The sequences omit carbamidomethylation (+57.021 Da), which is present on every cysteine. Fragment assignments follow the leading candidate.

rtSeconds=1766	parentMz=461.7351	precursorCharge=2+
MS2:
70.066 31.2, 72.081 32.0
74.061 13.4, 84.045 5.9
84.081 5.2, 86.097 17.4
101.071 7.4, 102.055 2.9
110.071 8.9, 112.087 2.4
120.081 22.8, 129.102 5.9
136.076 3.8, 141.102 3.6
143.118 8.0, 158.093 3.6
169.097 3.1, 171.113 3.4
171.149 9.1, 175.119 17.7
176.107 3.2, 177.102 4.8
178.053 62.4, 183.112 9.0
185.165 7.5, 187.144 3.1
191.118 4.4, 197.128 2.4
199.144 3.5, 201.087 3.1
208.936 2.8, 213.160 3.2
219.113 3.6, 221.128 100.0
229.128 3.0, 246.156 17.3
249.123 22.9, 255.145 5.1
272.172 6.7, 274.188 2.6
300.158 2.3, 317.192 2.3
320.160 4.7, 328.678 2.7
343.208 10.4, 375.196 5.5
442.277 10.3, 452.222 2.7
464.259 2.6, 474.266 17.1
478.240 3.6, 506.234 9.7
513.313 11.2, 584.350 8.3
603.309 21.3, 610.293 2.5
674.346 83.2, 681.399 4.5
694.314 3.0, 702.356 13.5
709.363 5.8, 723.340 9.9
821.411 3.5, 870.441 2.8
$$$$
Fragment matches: y1 175.12, y2 246.16, y3 375.20, y4 474.27, y5 603.31, y6 674.35, y7 821.41, b2 249.12, b3 320.16, y1-NH3 158.09, y2-NH3 229.13, a1 74.06, a2 221.13, int. FA-CO 191.12, int. AE 201.09, int. FA 219.11, Imm-V 72.08, Imm-E-H2O 84.05, Imm-E 102.06, Imm-R-NH3 112.09, Imm-F 120.08
Match: TFAEVEAR (confidence 99%)
PTMs: none; Monoisotopic mass: 921.4556 Da; Error: +0.1 ppm; Matched intensity: 54%; Order not fixed by the main ion series: none

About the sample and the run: The sample material stems from Amycolatopsis mediterranei S699. Enzymatic digestion was performed using trypsin. Measured on Q Exactive.